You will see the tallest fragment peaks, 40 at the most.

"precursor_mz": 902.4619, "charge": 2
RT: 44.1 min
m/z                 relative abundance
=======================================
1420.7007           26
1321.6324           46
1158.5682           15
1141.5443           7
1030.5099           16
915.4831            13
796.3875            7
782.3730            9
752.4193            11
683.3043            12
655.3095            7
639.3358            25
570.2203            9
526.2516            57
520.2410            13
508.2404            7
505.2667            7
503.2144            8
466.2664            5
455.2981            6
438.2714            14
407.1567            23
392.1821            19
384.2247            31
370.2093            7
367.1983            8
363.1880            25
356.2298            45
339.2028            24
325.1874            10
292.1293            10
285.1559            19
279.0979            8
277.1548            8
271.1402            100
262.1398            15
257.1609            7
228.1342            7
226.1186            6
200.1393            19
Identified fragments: 262.1398 y(2) +DK, 363.1880 y(3) +T, 526.2516 y(4) +Y, 639.3358 y(5) +I, 752.4193 y(6) +L, 915.4831 y(7) +Y, 1030.5099 y(8) +D, 1158.5682 y(9) +Q, 1321.6324 y(10) +Y, 1420.7007 y(11) +V, 271.1402 b(3) +VGN, 384.2247 b(4) +I, 508.2404 y(4)-H2O, 1141.5443 y(9)-NH3, 367.1983 b(4)-NH3, 466.2664 b(5)-NH3, 356.2298 a(4), 200.1393 internal NI-CO, 228.1342 internal NI, 277.1548 internal YL, 279.0979 internal DY, 285.1559 internal GNI, 292.1293 internal YQ, 392.1821 internal DYL, 407.1567 internal YQD, 505.2667 internal DYLI, 520.2410 internal QDYL, 570.2203 internal YQDY
Best hit: VGNIVYQDYLIYTDK
Probability correct: 99%
Modifications: none; Elemental formula: C84H126N18O26; Mass error: +0.1 ppm; Cleavages seen: 11 of 14; Protein: Uncharacterized protein (CT1940, Q8KB51); Organism: Chlorobaculum tepidum; Observed mass: 1802.909 Da

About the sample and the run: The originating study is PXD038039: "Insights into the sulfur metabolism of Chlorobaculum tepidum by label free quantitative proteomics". The sample was sourced from Chlorobaculum tepidum TLS. Conditions of this sample: material: extracellular sulfur globules; time: 40 hours post incubation. Proteins were digested with trypsin. Fragment ions were generated by HCD.